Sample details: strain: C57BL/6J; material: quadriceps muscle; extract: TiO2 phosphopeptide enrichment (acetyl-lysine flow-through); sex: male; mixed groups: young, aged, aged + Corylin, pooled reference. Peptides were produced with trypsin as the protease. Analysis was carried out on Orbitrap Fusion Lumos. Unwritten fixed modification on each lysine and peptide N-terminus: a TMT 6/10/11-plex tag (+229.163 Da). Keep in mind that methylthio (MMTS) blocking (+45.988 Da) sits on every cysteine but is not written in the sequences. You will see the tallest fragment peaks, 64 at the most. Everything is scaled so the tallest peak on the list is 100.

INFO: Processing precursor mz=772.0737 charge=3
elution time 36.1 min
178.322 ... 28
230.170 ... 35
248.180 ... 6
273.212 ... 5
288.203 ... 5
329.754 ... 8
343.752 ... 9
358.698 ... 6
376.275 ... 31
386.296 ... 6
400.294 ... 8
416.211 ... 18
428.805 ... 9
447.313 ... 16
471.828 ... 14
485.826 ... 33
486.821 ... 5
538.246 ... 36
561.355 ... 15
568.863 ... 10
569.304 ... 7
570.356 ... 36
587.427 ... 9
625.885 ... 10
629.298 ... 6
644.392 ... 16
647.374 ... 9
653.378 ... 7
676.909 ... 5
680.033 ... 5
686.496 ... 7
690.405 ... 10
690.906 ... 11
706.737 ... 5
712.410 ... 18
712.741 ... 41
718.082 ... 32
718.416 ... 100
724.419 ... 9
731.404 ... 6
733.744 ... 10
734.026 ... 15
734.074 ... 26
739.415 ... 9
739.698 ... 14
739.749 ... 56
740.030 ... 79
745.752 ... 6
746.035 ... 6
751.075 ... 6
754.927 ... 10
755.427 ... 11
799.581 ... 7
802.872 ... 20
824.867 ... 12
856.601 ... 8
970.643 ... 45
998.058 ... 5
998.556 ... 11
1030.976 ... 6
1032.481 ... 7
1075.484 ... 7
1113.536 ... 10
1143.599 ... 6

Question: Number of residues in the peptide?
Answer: Number of residues: 14.

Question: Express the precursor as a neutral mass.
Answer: 2313.199 Da, calculated as (m/z − 1.00728) × 3.

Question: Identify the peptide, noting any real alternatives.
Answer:
  KVLGNPS[+79.9663]NEEM[+15.9949]NAK, high

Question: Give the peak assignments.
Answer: 376.28 -> y1, 447.31 -> y2, 561.36 -> y3, 587.43 -> b1, 686.50 -> b2, 343.75 -> b2++, 799.58 -> b3, 400.29 -> b3++, 856.60 -> b4, 428.81 -> b4++, 970.64 -> b5, 485.83 -> b5++, 644.39 -> y4-CH4SO, 568.86 -> b7-H3PO4++, 625.89 -> b8-H3PO4++, 690.41 -> b9-H3PO4++, 754.93 -> b10-H3PO4++, 739.42 -> precursor-H3PO4+++, 230.17 -> intact tag, 690.91 -> b9-H3PO4++ isotope, 755.43 -> b10-H3PO4++ isotope

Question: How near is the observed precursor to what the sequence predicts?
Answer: m/z (calc) = 772.0742; error = -0.7 ppm.

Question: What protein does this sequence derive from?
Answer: Myosin light chain 1/3, skeletal muscle isoform (Myl1, P05977), residues 87 to 100.

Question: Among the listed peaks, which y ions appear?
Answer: y1, y2 and y3.